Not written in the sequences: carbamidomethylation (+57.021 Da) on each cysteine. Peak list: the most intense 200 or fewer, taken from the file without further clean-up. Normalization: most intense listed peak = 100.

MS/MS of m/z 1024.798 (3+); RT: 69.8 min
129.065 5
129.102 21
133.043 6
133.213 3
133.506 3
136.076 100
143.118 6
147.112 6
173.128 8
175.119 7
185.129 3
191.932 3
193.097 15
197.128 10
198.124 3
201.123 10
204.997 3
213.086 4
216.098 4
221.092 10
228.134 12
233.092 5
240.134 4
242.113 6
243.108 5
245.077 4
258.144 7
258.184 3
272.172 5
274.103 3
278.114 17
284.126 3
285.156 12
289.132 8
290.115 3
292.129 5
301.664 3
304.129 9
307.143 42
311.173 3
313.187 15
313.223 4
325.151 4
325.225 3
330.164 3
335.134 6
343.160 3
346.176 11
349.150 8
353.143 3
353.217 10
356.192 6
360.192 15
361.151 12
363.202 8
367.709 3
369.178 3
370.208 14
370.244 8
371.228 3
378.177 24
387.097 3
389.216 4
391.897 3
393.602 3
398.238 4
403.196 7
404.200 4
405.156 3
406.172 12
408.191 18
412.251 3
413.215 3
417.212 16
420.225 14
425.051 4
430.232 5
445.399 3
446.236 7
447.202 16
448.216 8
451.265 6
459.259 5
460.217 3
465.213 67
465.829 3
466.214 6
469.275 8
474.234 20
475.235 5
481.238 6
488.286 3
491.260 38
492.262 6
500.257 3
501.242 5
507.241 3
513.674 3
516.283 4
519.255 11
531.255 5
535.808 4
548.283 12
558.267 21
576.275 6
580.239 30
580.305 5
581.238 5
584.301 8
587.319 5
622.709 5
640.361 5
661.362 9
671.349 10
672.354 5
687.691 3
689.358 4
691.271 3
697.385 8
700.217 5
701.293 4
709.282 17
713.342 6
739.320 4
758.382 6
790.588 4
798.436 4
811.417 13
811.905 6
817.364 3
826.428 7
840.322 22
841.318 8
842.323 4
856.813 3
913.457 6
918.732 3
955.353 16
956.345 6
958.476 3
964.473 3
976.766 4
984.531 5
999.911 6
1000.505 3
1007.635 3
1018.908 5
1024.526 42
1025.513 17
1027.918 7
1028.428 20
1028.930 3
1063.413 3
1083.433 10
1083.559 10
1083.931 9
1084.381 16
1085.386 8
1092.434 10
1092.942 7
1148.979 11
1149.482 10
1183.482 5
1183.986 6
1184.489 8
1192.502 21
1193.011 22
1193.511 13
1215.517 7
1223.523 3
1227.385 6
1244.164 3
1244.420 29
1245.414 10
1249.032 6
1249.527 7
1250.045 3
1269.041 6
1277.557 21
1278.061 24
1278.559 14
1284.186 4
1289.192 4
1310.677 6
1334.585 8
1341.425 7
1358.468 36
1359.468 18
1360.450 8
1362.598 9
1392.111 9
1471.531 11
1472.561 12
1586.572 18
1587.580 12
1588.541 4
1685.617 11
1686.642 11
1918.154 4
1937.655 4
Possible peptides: {"AGYGGLGLSIEGPSKVDINCEDMEDGTCK": "almost certain, 99%"}
Mods: only the fixed ones
Molecular formula: C126H202N34O49S3
Explained intensity: 64%
Protein: Filamin-C (FLNC, Q14315)
Protein's organism: Homo sapiens
Measured neutral mass: 3071.372 Da
Stretches of unproven order: A1-G2, G12-K15
Fragment annotation:
- 136.076: immonium Y
- 465.213: y4
- 307.143: y2
- 491.260: a6
- 1358.468: y11
- 580.239: y5
- 1244.420: y10
- 378.177: a5
- 1278.061: y23^2 iso1
- 840.322: y7
- 1193.011: y21^2 iso1
- 129.102: y1-H2O
- 1277.557: y23^2
- 1192.502: y21^2
- 558.267: b7-H2O
- 1359.468: y11 iso1
- 1586.572: y13
- 408.191: y3
- 278.114: GYG internal
- 709.282: y6
- 1084.381: y9
- 955.353: y8
- 447.202: y4-H2O
- 313.187: PSK internal
- 193.097: GY-CO internal
- 1278.559: y23^2 iso2
- 370.208: GPSK internal
- 1193.511: y21^2 iso2
- 548.283: a7
- 406.172: b5
- 228.134: IN internal
- 285.156: GGLG internal
- 1587.580: y13 iso1
- 519.255: b6
- 1685.617: y14
- 1148.979: y20^2
- 1471.531: y12
- 1149.482: y20^2 iso1
- 1083.433: y19-H2O^2
- 671.349: b8-H2O
- 1245.414: y10 iso1
- 221.092: GY internal
- 1092.434: y19^2
- 201.123: LS internal
- 1083.931: y19-H2O^2 iso1
- 1362.598: y25^2
- 661.362: a8
- 841.318: y7 iso1
- 349.150: b4
- 289.132: y2-H2O
- 1184.489: y21-H2O^2 iso2
- 173.128: LS-CO internal
- 1085.386: y9 iso1
- 1249.527: y22^2 iso1
- 258.144: GLS internal
- 1092.942: y19^2 iso1
- 1027.918: y18^2
- 1341.425: y11-NH3
- 1269.041: y23-NH3^2
- 1183.986: y21-H2O^2 iso1
- 133.043: immonium C(cam)
- 466.214: y4 iso1
- 492.262: a6 iso1
- 147.112: y1
- 335.134: GYGG internal
- 576.275: b7
- 1227.385: y10-NH3
- 758.382: b9-H2O
- 1249.032: y22^2
- 242.113: GPS internal
- 501.242: b6-H2O
- 622.709: y10^2
- 292.129: b3
- 430.232: SKVD internal
- 640.361: PSKVDI internal
- 672.354: b8-H2O iso1
- 1183.482: y21-H2O^2
- 1018.908: y18-H2O^2
- 581.238: y5 iso1
- 129.065: b2
- 689.358: b8
- 240.134: GLS-H2O internal
- 245.077: ED internal
- 842.323: y7 iso2
- 290.115: y2-NH3
- 1000.505: b11-H2O
- 691.271: y6-H2O
- 330.164: SIE internal
- 343.160: DIN internal
- 371.228: LGLS internal
- 274.103: DGT internal
- 284.126: EGP internal

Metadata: The sample was obtained from Homo sapiens. Conditions of this sample: clinical group: histologically normal; time: adult; material: gallbladder; extract: basic reversed-phase peptide fractionation; method: basic reversed-phase fractionation, LTQ Orbitrap Elite; fraction: 10. Fragmentation method: HCD.